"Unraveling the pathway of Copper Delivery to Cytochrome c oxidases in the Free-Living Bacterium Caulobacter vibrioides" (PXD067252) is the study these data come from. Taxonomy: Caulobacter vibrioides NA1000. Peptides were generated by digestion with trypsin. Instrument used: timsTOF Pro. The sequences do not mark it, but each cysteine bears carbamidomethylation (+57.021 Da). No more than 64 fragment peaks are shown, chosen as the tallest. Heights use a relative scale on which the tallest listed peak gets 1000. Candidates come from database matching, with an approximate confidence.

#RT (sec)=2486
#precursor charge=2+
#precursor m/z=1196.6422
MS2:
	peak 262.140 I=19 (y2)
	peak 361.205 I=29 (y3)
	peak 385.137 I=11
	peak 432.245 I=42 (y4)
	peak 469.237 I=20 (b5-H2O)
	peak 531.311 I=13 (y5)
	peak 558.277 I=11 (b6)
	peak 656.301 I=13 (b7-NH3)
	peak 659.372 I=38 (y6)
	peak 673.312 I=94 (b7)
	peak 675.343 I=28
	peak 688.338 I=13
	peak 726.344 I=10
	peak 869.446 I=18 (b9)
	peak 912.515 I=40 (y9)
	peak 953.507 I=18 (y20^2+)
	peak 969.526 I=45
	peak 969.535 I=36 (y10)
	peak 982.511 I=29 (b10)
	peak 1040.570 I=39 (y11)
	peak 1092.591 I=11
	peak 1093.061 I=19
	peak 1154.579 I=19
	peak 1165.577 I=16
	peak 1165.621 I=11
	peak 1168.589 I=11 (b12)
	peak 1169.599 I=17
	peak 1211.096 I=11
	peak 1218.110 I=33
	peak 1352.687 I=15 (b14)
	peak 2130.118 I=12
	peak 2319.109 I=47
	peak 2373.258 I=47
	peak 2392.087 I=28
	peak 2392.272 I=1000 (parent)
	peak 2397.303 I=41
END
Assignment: ASLSQADPVLGEALAGPGVQVAVDK (near certain)
Molecular formula: C104H174N28O36
Monoisotopic mass: 2391.2646 Da
Error: +2.2 ppm
Intensity explained: 78%
Bond coverage: 14 of 24
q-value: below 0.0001
Protein match: Molybdopterin converting factor, small subunit (moaD, A0A0H3C533)
Neutral mass: 2391.270 Da
Order not shown by the fragments: A1-Q5, P8-V9, G11-E12, A13-L14, P17-V19, D24-K25